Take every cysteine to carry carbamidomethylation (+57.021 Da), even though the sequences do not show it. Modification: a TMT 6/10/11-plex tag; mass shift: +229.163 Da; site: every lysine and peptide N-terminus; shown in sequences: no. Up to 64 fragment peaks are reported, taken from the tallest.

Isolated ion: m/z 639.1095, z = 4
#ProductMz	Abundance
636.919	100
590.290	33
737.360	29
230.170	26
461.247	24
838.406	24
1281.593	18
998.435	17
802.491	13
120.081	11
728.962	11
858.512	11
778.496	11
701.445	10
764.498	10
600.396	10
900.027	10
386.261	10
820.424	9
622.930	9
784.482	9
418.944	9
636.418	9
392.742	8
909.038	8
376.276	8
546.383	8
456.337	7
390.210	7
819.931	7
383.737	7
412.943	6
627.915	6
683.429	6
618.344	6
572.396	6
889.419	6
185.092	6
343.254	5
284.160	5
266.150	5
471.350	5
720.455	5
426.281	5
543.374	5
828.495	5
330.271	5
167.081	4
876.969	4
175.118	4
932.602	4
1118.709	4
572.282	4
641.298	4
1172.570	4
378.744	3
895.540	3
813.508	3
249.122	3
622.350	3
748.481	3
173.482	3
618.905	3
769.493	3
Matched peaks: y_1 (175.118), y_3 (390.210), y_4 (461.247), y_5 (590.290), y_6 (737.360), y_7 (838.406), y_8 (998.435), y_11 (1281.593), y_11²⁺ (641.298), y_12²⁺ (819.931), b_1 (343.254), b_2 (456.337), b_3 (543.374), b_4 (600.396), b_5 (701.445), b_6 (802.491), b_8²⁺ (636.919), b_10²⁺ (728.962), b_11²⁺ (778.496), b_12²⁺ (858.512), b_13²⁺ (909.038), y_5-H2O (572.282), b_5-H2O (683.429), b_6-H2O (784.482), b_8-H2O²⁺ (627.915), b_10-NH3²⁺ (720.455), b_11-H2O²⁺ (769.493), b_13-H2O²⁺ (900.027), a_4 (572.396), PS-H2O internal (167.081), PS internal (185.092), TF internal (249.122), PSV-H2O internal (266.150), PSV internal (284.160), LK internal (471.350), immonium F (120.081), cleaved tag (230.170)
Best candidate: LLSGTTLKPSVCTFEATNR
Probability: 99%
Close rivals: n/a
Molecular formula: C106[13C]8H191N27[15N]2O34S
Calculated mass: 2552.4038 Da
Explained intensity: 75%
Backbone bonds with an ion: 16 of 18
Neutral mass: 2552.409 Da
Residues the ladder does not order: P9-S10, T17-N18

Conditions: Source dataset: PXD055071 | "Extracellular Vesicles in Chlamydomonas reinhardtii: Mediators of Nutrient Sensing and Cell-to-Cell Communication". This sample is of Chlamydomonas reinhardtii origin. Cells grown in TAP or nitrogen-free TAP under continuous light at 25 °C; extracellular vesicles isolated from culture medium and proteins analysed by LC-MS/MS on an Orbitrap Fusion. Recorded for this sample: material: extracellular vesicles from culture medium. The digestion used trypsin. Acquisition: HCD on Orbitrap Fusion.